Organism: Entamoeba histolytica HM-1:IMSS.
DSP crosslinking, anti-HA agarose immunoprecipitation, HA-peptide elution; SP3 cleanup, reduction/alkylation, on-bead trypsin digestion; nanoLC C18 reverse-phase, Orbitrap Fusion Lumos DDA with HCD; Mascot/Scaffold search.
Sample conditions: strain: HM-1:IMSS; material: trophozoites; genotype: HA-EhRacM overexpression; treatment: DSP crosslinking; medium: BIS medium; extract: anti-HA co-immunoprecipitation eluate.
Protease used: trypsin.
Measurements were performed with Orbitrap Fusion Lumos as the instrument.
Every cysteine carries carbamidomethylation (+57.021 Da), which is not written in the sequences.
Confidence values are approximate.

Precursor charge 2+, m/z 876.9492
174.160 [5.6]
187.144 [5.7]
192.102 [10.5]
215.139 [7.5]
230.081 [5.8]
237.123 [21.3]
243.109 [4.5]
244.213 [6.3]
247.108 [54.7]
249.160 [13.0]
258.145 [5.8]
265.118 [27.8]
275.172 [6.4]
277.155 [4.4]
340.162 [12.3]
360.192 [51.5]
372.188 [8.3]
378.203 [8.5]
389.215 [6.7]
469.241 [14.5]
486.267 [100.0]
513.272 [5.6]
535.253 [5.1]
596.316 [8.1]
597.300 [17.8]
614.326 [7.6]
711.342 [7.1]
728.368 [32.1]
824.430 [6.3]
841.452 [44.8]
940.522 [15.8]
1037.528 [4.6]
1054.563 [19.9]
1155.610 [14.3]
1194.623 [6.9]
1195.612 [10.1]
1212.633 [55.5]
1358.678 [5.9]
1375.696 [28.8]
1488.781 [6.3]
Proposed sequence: YTLYGTNVLNQPNQK
Probability: 99%
Mods: none
Theoretical neutral mass: 1751.8842 Da
Cleavages seen: 12 of 14
Protein match: Wntless-like transmembrane domain-containing protein (EHI_025100, A0A8U0WPY7)
Protein positions: 122-136
Taxon: Entamoeba histolytica
Neutral mass: 1751.884 Da
Stretches of unproven order: Y1-T2, Q14-K15
Labelled peaks:
- int TL-CO, 187.144
- int TL, 215.139
- a2, 237.123
- int NQ, 243.109
- b2-H2O, 247.108
- int LY-CO, 249.160
- y2-NH3, 258.145
- b2, 265.118
- y2, 275.172
- int LY, 277.155
- int NQP, 340.162
- b3-H2O, 360.192
- y3-NH3, 372.188
- b3, 378.203
- y3, 389.215
- y4-NH3, 469.241
- y4, 486.267
- y5-NH3, 597.300
- y5, 614.326
- y6-NH3, 711.342
- y6, 728.368
- y7-NH3, 824.430
- y7, 841.452
- y8, 940.522
- y9-NH3, 1037.528
- y9, 1054.563
- y10, 1155.610
- y11-H2O, 1194.623
- y11-NH3, 1195.612
- y11, 1212.633
- y12-NH3, 1358.678
- y12, 1375.696
- y13, 1488.781